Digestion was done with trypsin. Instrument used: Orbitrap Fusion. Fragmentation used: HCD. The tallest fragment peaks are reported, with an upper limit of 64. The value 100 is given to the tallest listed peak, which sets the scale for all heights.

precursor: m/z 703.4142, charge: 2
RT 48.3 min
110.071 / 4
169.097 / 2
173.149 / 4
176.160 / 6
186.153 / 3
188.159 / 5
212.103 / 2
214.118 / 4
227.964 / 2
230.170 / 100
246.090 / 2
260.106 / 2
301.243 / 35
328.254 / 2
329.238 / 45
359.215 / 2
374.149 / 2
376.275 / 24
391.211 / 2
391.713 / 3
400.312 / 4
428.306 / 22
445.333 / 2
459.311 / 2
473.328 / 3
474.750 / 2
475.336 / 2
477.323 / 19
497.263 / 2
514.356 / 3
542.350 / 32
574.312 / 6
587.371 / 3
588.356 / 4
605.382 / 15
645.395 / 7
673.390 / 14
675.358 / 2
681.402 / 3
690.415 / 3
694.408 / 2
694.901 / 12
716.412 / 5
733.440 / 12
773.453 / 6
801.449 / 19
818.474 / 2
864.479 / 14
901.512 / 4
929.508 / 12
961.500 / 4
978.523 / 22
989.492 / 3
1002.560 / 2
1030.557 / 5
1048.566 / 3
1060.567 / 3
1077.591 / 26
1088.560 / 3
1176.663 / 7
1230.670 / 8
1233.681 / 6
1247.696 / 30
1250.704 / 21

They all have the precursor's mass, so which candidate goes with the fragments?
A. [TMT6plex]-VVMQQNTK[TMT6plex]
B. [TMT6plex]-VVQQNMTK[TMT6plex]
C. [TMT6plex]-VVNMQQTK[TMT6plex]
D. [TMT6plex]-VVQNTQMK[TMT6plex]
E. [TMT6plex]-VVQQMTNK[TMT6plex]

Answer: C ([TMT6plex]-VVNMQQTK[TMT6plex]). Per candidate, the matched b and y ions number 8 for A, 8 for B, 14 for C, 6 for D and 6 for E.

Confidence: very strong, 99%
Labelled peaks: [(214.118, "internal VN"), (230.170, "whole tag"), (246.090, "internal NM"), (260.106, "internal MQ"), (301.243, "a1"), (329.238, "b1"), (374.149, "internal NMQ"), (376.275, "y1"), (400.312, "a2"), (428.306, "b2"), (459.311, "y2-H2O"), (477.323, "y2"), (514.356, "a3"), (542.350, "b3"), (587.371, "y3-H2O"), (588.356, "y3-NH3"), (605.382, "y3"), (645.395, "a4"), (673.390, "b4"), (694.408, "parent-H2O^2+"), (694.901, "parent-NH3^2+"), (716.412, "y4-NH3"), (733.440, "y4"), (773.453, "a5"), (801.449, "b5"), (864.479, "y5"), (901.512, "a6"), (929.508, "b6"), (961.500, "y6-NH3"), (978.523, "y6"), (1002.560, "a7"), (1030.557, "b7"), (1060.567, "y7-NH3"), (1077.591, "y7")]